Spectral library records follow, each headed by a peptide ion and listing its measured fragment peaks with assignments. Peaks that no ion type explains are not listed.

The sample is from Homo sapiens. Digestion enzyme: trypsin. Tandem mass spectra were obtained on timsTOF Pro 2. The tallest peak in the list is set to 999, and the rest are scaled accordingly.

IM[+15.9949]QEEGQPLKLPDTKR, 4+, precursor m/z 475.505
404.267 88 y3
429.261 45 y7++
501.197 45 b4-NH3
518.233 139 b4
519.289 134 y4
534.327 126 y9++
598.321 55 y5-H2O
616.337 999 y5
618.352 62 y11-NH3++
630.250 50 b5-NH3
729.419 371 y6
747.410 42 y13-NH3++
840.485 54 y7-NH3
857.518 265 y7
970.608 49 y8
1067.646 232 y9
Probability: 99%